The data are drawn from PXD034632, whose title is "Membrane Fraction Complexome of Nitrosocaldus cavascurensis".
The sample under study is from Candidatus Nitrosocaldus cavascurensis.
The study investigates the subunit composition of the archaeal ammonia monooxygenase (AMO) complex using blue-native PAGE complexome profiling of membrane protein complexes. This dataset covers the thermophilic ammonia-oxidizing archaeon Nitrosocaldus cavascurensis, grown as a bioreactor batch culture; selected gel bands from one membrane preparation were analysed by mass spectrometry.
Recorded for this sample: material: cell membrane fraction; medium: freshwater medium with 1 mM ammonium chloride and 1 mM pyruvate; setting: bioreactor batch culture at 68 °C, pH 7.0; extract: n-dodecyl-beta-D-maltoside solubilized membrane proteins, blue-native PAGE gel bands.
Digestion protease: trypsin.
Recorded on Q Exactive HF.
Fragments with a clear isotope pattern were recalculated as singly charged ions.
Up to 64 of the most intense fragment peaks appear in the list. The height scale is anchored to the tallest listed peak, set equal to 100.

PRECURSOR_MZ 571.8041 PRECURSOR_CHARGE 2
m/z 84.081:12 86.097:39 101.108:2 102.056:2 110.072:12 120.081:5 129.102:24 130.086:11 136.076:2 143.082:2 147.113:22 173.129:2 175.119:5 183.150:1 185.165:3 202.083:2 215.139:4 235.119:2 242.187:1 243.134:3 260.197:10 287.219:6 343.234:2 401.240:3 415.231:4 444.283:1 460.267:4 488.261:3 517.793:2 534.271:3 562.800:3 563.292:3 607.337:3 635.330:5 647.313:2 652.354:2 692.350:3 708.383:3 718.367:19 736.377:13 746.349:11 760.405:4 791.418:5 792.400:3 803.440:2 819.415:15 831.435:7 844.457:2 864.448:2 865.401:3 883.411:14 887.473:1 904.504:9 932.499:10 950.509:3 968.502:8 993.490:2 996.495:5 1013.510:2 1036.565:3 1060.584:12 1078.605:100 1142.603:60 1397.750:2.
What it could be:
1. RLW[+31.9898]FTM[+15.9949]LK - 85%
2. another sequence or form - 15%
Modified residues: dioxidation on W3 and oxidation on M6; Molecular formula: C53H83N13O13S; Matched intensity: 56%; Species: Candidatus Nitrosocaldus; Residues whose order the peaks leave open: R1-W3
Assigned peaks:
K-NH3 immonium: 84.08
L/I immonium: 86.10
K immonium: 101.11
F immonium: 120.08
y_1-H2O: 129.10
y_1-NH3: 130.09
y_1: 147.11
y_2-H2O: 242.19
y_2: 260.20
y_3-CH4SO: 343.23
y_4-CH4SO: 444.28
a_3: 460.27
b_3: 488.26
precursor-H2O 2+: 562.80
precursor-NH3 2+: 563.29
a_4: 607.34
b_4: 635.33
a_5: 708.38
b_5-H2O: 718.37
b_5: 736.38
b_6-CH4SO: 819.42
b_6-H2O: 865.40
b_6: 883.41
b_7-CH4SO: 932.50
a_7: 968.50
b_7: 996.50
precursor: 1142.60